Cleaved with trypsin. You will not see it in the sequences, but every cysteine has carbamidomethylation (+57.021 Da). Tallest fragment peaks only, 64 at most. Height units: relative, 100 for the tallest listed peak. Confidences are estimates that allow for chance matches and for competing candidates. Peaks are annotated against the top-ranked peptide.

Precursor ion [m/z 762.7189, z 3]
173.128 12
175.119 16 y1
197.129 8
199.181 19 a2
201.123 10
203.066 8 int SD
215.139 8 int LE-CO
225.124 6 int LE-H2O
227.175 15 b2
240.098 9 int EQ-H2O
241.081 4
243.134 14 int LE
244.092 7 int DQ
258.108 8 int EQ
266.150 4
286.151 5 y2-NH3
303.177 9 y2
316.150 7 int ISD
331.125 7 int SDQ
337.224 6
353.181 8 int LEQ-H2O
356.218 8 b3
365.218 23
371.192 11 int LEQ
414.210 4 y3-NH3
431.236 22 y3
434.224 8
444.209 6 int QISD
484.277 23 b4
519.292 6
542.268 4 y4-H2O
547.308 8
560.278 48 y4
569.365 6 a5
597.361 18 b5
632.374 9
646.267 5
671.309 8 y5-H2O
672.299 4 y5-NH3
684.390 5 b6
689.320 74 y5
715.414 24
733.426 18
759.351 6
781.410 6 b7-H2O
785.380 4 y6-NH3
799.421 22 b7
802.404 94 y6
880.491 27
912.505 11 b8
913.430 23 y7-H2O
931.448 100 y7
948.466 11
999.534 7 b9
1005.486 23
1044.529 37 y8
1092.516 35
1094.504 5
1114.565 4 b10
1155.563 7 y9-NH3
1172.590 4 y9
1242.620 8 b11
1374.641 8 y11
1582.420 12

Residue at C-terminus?
Arginine (R).

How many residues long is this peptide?
19 residues.

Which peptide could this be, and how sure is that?
LLEQISDLSDQLELEEQQR
Estimated confidence: secure
Close rivals: n/a
Apparently also in the isolation window: TVPPAVPGITFLSGGQSELDATK [z=3] - 201.123 is b2; 434.224 is y4; 547.308 is y5; 948.466 is y9; 1005.486 is y10; 1092.516 is y11